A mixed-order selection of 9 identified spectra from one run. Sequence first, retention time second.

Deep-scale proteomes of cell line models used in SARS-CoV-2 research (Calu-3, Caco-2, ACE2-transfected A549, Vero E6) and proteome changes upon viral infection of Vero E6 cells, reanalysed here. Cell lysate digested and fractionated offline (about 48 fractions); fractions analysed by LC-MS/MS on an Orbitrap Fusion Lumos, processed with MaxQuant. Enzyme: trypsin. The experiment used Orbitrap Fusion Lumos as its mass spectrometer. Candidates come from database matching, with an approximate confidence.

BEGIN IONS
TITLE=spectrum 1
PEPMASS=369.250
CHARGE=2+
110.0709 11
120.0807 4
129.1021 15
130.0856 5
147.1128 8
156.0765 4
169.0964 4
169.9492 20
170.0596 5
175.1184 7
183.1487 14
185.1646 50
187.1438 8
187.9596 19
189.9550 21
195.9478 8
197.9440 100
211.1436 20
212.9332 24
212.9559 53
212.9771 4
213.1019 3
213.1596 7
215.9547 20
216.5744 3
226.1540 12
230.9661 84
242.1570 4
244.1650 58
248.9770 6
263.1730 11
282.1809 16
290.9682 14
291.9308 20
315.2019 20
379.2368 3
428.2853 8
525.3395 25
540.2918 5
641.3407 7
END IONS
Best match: VIPLAPK [high, 98%]
Peak annotations: 129.1021 y1-H2O+, 130.0856 y1-NH3+, 147.1128 y1+, 185.1646 a2+, 213.1596 b2+, 226.1540 y2-H2O+, 244.1650 y2+, 263.1730 y5++, 282.1809 internal PLA, 315.2019 y3+, 428.2853 y4+, 525.3395 y5+
Recorded at 7.4 min

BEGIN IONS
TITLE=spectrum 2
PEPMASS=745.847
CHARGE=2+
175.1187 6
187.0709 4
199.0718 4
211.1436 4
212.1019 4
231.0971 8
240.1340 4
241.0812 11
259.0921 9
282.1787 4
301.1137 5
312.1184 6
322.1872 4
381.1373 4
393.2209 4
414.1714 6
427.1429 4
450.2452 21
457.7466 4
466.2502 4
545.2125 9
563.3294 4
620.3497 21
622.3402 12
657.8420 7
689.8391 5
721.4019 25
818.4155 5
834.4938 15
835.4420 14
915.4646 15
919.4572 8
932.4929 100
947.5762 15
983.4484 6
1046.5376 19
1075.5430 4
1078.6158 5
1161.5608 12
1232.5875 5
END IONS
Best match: EEADNPNTGIGAFR [high, 99%]
Peak annotations: 175.1187 y1+, 187.0709 internal AD, 212.1019 internal NP, 231.0971 a2+, 241.0812 b2-H2O+, 259.0921 b2+, 301.1137 internal ADN, 312.1184 b3-H2O+, 322.1872 y2+, 393.2209 y3+, 427.1429 b4-H2O+, 450.2452 y4+, 457.7466 y9-H2O++, 563.3294 y5+, 620.3497 y6+, 721.4019 y7+, 818.4155 y8-NH3+, 835.4420 y8+, 915.4646 y9-NH3+, 932.4929 y9+, 1046.5376 y10+, 1161.5608 y11+
Recorded at 8.4 min

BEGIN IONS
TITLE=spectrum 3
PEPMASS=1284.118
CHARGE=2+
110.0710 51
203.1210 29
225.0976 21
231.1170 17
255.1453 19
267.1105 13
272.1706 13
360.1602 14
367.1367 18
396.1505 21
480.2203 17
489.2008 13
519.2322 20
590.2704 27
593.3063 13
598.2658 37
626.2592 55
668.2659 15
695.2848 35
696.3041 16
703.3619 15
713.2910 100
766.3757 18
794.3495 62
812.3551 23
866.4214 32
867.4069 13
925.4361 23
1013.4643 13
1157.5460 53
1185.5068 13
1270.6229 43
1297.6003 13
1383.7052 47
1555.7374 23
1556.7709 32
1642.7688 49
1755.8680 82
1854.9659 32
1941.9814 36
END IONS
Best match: MVEEHSVLSGDILQYYLAC[+57.0215]SPR [high, 99%]
Peak annotations: 110.0710 immonium H, 203.1210 a2+, 225.0976 internal HS, 231.1170 b2+, 255.1453 y2-NH3+, 267.1105 internal EH, 272.1706 y2+, 360.1602 b3+, 396.1505 internal EEH, 489.2008 b4+, 519.2322 y4+, 590.2704 y5+, 598.2658 a5+, 626.2592 b5+, 695.2848 b6-H2O+, 703.3619 y6+, 713.2910 b6+, 794.3495 b7-H2O+, 812.3551 b7+, 866.4214 y7+, 925.4361 b8+, 1157.5460 y9+, 1270.6229 y10+, 1297.6003 b12+, 1383.7052 y11+, 1555.7374 y13+, 1642.7688 y14+, 1755.8680 y15+, 1854.9659 y16+, 1941.9814 y17+
Recorded at 14.5 min

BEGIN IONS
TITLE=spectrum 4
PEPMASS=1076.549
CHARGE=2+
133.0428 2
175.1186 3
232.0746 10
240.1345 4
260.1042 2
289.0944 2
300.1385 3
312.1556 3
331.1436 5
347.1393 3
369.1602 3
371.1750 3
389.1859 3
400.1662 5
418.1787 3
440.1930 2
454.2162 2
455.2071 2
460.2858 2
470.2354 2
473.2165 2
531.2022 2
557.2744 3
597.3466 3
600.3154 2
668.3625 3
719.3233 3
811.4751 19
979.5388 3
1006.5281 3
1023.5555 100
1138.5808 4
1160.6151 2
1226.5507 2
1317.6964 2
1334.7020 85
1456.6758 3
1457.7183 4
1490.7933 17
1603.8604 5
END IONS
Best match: AC[+57.0215]VSMLGVPVDPDTLHATLR [high, 99%]
Peak annotations: 133.0428 immonium C(cam), 175.1186 y1+, 232.0746 b2+, 260.1042 internal C[+57.0215]V, 312.1556 internal PVD, 331.1436 b3+, 347.1393 internal C[+57.0215]VS, 389.1859 internal SMLG, 400.1662 b4-H2O+, 418.1787 b4+, 460.2858 y4+, 531.2022 b5-H2O+, 597.3466 y5+, 719.3233 b7+, 811.4751 y7+, 1006.5281 y9-NH3+, 1023.5555 y9+, 1138.5808 y10+, 1334.7020 y12+, 1490.7933 y14+, 1603.8604 y15+
Recorded at 13.6 min

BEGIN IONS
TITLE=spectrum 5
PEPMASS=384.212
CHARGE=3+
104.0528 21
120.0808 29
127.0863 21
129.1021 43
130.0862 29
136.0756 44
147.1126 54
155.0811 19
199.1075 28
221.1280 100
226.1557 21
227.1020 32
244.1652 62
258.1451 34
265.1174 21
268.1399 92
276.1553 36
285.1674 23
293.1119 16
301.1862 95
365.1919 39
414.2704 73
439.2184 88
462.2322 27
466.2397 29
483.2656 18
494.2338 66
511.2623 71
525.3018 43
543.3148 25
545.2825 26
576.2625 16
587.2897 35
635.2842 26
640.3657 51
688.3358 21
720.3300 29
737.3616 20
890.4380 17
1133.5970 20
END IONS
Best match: GEPARPLEGPK [fairly high, 90%]; else GEPARPELGPK [very low, 5%]
Peak annotations for the first candidate: 129.1021 y1-H2O+, 130.0862 y1-NH3+, 147.1126 y1+, 226.1557 y2-H2O+, 244.1652 y2+, 301.1862 y3+, 483.2656 a5+, 494.2338 b5-NH3+, 511.2623 b5+, 525.3018 y5-H2O+, 543.3148 y5+, 640.3657 y6+, 890.4380 b9-NH3+
Recorded at 3.9 min

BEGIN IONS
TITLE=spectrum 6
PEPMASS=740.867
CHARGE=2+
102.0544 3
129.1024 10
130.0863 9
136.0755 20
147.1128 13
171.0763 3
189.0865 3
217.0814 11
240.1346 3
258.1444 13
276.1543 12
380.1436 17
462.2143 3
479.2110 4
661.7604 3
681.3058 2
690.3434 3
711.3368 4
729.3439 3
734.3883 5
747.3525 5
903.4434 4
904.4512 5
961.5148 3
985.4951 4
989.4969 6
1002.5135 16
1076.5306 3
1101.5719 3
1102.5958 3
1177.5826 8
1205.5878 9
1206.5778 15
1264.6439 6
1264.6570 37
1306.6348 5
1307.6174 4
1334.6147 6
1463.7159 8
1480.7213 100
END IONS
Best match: TDYVVRPSTGEEK [high, 99%]
Peak annotations: 102.0544 immonium E, 129.1024 y1-H2O+, 130.0863 y1-NH3+, 136.0755 immonium Y, 147.1128 y1+, 189.0865 a2+, 217.0814 b2+, 258.1444 y2-H2O+, 276.1543 y2+, 380.1436 b3+, 462.2143 y4+, 479.2110 b4+, 690.3434 y12++, 729.3439 y7-H2O+, 734.3883 b6+, 747.3525 y7+, 903.4434 y8+, 985.4951 y9-NH3+, 1002.5135 y9+, 1076.5306 b10+, 1101.5719 y10+, 1177.5826 a11+, 1205.5878 b11+, 1264.6570 y11+, 1334.6147 b12+, 1480.7213 precursor+
Recorded at 5.0 min

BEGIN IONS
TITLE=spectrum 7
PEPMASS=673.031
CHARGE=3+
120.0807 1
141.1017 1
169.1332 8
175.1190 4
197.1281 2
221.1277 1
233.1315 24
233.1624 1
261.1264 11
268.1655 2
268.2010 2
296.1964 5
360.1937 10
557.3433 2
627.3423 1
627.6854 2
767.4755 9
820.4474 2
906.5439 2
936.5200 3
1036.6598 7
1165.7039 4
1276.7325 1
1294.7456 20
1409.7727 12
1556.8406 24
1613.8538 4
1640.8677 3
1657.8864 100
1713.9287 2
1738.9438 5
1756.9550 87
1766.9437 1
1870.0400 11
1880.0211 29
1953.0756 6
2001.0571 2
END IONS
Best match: M[+15.9949]LVTFDEELRPLPVSVR [high, 99%]
Peak annotations: 120.0807 immonium F, 175.1190 y1+, 197.1281 b2-CH4SO+, 233.1315 a2+, 261.1264 b2+, 296.1964 b3-CH4SO+, 360.1937 b3+, 557.3433 y5+, 767.4755 y7+, 820.4474 y14-H2O++, 906.5439 y8-NH3+, 1036.6598 y9+, 1165.7039 y10+, 1276.7325 y11-H2O+, 1294.7456 y11+, 1409.7727 y12+, 1556.8406 y13+, 1640.8677 y14-NH3+, 1657.8864 y14+, 1738.9438 y15-H2O+, 1756.9550 y15+, 1870.0400 y16+
Recorded at 13.0 min

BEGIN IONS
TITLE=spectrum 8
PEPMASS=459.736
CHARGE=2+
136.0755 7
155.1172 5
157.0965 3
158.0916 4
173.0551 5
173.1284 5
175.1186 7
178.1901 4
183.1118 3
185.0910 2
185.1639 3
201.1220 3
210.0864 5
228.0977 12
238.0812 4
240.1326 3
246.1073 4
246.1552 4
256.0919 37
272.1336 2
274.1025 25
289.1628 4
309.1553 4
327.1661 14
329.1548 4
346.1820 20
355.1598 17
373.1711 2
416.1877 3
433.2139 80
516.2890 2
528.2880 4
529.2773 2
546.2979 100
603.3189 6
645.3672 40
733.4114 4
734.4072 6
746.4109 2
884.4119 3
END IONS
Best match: DGTVLSGGGR [high, 99%]
Peak annotations: 158.0916 y1-NH3+, 173.0551 b2+, 173.1284 internal TV-CO, 175.1186 y1+, 183.1118 internal TV-H2O, 201.1220 internal TV, 246.1073 a3+, 256.0919 b3-H2O+, 272.1336 y3-NH3+, 274.1025 b3+, 289.1628 y3+, 329.1548 y4-NH3+, 346.1820 y4+, 355.1598 b4-H2O+, 373.1711 b4+, 416.1877 y5-NH3+, 433.2139 y5+, 528.2880 y6-H2O+, 546.2979 y6+, 645.3672 y7+, 746.4109 y8+
Recorded at 5.0 min

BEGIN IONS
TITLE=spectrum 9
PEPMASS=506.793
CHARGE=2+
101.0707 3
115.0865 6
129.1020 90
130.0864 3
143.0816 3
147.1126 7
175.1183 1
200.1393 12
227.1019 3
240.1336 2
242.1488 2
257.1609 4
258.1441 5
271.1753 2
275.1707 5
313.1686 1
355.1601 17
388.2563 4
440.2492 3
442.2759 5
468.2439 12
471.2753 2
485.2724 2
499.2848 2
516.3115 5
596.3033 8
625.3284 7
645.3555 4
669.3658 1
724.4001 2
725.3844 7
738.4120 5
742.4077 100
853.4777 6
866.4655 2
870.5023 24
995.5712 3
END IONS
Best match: AAKPEQIQK [high, 99%]
Peak annotations: 101.0707 immonium Q, 115.0865 a2+, 129.1020 y1-H2O+, 130.0864 y1-NH3+, 143.0816 b2+, 147.1126 y1+, 200.1393 internal AK, 227.1019 internal PE, 240.1336 b5-H2O++, 242.1488 internal QI, 257.1609 y2-H2O+, 258.1441 y2-NH3+, 271.1753 b3+, 275.1707 y2+, 313.1686 b6++, 355.1601 internal PEQ, 388.2563 y3+, 468.2439 internal PEQI, 471.2753 y8++, 499.2848 y4-NH3+, 516.3115 y4+, 596.3033 internal PEQIQ, 625.3284 b6+, 645.3555 y5+, 724.4001 y6-H2O+, 725.3844 y6-NH3+, 738.4120 b7+, 742.4077 y6+, 853.4777 y7-NH3+, 866.4655 b8+, 870.5023 y7+
Recorded at 2.3 min